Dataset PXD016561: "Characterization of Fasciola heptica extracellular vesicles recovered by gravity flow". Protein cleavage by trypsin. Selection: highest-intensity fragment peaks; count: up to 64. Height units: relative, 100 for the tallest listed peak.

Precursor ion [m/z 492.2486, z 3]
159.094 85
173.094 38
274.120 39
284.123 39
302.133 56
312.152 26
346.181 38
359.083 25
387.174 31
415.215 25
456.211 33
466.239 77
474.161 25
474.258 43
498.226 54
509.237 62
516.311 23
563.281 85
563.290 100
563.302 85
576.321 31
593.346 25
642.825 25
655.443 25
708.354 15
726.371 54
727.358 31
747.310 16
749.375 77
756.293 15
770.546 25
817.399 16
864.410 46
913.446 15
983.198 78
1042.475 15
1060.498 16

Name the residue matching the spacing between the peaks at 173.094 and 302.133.
Peak-to-peak difference 129.039; matches glutamate (E), residue mass 129.043.

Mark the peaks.
imm. W (159.094) | b2 (173.094) | b3-H2O (284.123) | b3 (302.133) | b4 (415.215) | y3 (466.239) | y4 (563.290) | y10-H2O²⁺ (642.825) | b7-H2O (708.354) | b7 (726.371) | y5 (749.375) | y6 (864.410)

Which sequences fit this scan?
ATELPVDWPQYR (very strong, 99%)

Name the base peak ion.
The m/z 563.290 peak is y4, meaning the last 4 residues (PQYR), charge 1+.

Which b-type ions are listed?
b2, b3, b4 and b7.

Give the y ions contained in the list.
y3, y4, y5 and y6.